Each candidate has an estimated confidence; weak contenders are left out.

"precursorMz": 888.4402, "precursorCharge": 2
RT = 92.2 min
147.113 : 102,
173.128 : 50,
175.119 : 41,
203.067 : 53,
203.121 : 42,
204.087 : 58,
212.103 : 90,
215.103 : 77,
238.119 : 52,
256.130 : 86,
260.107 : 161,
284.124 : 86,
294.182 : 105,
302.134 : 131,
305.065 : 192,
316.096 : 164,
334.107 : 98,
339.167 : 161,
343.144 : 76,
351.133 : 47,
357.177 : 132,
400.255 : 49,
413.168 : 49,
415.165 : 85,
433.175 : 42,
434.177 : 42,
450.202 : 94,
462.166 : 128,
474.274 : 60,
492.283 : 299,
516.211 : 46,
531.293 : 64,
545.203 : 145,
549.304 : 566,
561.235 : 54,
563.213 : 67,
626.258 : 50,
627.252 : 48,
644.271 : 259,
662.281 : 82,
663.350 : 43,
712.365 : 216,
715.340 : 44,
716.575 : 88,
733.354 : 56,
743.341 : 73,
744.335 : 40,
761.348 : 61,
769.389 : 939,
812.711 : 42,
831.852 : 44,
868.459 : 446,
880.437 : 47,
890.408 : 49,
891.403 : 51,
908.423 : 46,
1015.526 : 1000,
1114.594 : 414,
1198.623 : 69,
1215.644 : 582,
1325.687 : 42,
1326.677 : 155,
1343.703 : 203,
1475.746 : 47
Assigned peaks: 147.113 y1+ | 294.182 y2+ | 492.283 y4+ | 549.304 y5+ | 712.365 y6+ | 769.389 y7+ | 868.459 y8+ | 1015.526 y9+ | 1114.594 y10+ | 1215.644 y11+ | 1343.703 y12+ | 215.103 b2+ | 302.134 b3+ | 433.175 b4+ | 561.235 b5+ | 662.281 b6+ | 761.348 b7+ | 908.423 b8+ | 474.274 y4-H2O+ | 531.293 y5-H2O+ | 1198.623 y11-NH3+ | 1325.687 y12-H2O+ | 1326.677 y12-NH3+ | 663.350 y12-H2O++ | 284.124 b3-H2O+ | 415.165 b4-H2O+ | 644.271 b6-H2O+ | 743.341 b7-H2O+ | 890.408 b8-H2O+ | 733.354 a7+ | 203.067 int N[Deamidated]S | 238.119 int GPT-H2O | 256.130 int GPT | 260.107 int MQ | 316.096 int N[Deamidated]SM-H2O | 334.107 int N[Deamidated]SM | 462.166 int N[Deamidated]SMQ
Proposed peptide: VN[Deamidated]SMQTVFVGYGPTFK
Confidence: 98%
Also possible: none
Modified residues: deamidation on N2
Chemical formula: C82H122N18O24S
Theoretical neutral mass: 1774.8600 Da
Intensity explained: 79%
Backbone bonds with an ion: 13 of 15
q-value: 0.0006
Protein's organism: Mus musculus
Observed mass: 1774.866 Da
Order not fixed by the main ion series: V1-N2, P13-T14

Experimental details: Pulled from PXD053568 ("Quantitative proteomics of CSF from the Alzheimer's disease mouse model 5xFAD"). Sample from Mus musculus. Experimental condition: material: cerebrospinal fluid. Cleavage enzyme: trypsin. The measurements used Q Exactive HF as the mass spectrometer and HCD for fragmentation.